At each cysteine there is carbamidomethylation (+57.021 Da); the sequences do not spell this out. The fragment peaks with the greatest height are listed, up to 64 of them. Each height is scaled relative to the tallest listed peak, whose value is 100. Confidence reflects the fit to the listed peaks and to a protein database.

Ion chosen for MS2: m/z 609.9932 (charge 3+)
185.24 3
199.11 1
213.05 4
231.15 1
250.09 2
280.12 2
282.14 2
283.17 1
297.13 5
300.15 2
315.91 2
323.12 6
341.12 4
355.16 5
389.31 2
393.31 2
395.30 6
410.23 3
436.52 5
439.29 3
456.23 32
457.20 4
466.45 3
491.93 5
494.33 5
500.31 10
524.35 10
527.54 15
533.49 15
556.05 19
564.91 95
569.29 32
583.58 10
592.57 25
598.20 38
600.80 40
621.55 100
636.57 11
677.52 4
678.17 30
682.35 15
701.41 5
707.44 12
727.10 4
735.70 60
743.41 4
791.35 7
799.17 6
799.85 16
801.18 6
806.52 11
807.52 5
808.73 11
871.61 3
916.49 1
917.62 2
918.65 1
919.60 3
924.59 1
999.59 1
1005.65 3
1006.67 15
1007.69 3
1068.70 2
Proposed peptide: ETQDLIEQGALLQAHR(+6.02)
Reliability: 99%
Modifications: a heavy SILAC label on R16
Elemental formula: C71[13C]6H128N24O27
Theoretical neutral mass: 1826.9582 Da
Error: -0.2 ppm
Explained intensity: 61%
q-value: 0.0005
Precursor neutral mass: 1826.958 Da
Residues whose order the peaks leave open: E1-T2, G9-A10, L11-Q13, A14-R16
Assigned peaks: 213.05 (b2-H2O), 231.15 (b2), 300.15 (y2-H2O), 341.12 (b3-H2O), 389.31 (y3), 436.52 (y8++), 456.23 (b4-H2O), 500.31 (y9++ or y4-NH3), 527.54 (y14-H2O+++), 533.49 (y14+++), 556.05 (y10-H2O++), 564.91 (y10++), 569.29 (b5-H2O), 621.55 (y11++), 678.17 (y12++), 682.35 (b6-H2O), 735.70 (y13++), 743.41 (y6), 799.85 (y14++), 871.61 (y8), 999.59 (y9)

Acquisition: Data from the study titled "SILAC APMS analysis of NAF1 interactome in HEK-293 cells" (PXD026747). Source species: Homo sapiens. SILAC (light/medium/heavy) GFP-Trap IP, SDS-PAGE, ten gel slices, in-gel trypsin digestion, nanoLC on LTQ Orbitrap Elite, CID in ion trap. The peptides come from proteins digested with trypsin. MS instrument: LTQ Orbitrap Elite. Fragment m/z values are accurate only to about 0.5.